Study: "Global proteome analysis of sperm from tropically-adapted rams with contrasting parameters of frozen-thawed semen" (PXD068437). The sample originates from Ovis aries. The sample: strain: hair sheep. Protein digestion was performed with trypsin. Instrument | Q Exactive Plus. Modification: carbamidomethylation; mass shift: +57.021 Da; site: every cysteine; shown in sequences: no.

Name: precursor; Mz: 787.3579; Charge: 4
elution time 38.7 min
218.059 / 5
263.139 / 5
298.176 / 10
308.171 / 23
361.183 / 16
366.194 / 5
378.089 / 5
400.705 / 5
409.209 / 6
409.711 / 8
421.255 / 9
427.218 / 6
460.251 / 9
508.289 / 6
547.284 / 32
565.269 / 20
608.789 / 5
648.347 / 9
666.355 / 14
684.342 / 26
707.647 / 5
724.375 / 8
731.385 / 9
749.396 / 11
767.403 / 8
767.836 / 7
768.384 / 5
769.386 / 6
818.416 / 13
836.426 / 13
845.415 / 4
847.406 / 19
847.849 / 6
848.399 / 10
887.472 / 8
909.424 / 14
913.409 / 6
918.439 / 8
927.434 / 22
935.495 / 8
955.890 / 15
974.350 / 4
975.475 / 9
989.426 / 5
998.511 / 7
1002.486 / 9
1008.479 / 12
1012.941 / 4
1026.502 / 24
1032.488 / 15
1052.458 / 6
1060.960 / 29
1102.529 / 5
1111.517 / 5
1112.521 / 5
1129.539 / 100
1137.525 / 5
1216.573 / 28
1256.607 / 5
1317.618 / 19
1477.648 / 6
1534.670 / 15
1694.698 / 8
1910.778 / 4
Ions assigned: 218.059 is int. CG | 298.176 is int. PLS | 308.171 is b3 | 361.183 is y3 | 378.089 is int. CGC | 421.255 is b4 | 427.218 is int. PLSE | 460.251 is y4 | 508.289 is b5 | 547.284 is y5 | 565.269 is y11^2 | 608.789 is y12^2 | 648.347 is b7-H2O | 666.355 is b7 | 684.342 is y6 | 707.647 is y20^3 | 749.396 is b8-H2O | 767.403 is b8 | 767.836 is y15^2 | 847.406 is y7 | 847.849 is y16^2 | 909.424 is b9-H2O | 918.439 is y8 | 927.434 is b9 | 955.890 is y18^2 | 998.511 is a10 | 1026.502 is b10 | 1032.488 is y10 | 1060.960 is y20^2 | 1111.517 is y11-H2O | 1112.521 is y11-NH3 | 1129.539 is y11 | 1216.573 is y12 | 1317.618 is y13 | 1477.648 is y14 | 1534.670 is y15 | 1694.698 is y16 | 1910.778 is y18
Candidates:
  GHILSGTTCVPLSECGCTSPGGAYHSVGER | 0.99
Chemical formula: C129H204N40O46S3
Precursor error: +0.3 ppm
Cleavages seen: 21 of 29
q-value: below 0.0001
Source protein: Zonadhesin (ZAN, A0AC11E957)
Residues: 1948-1977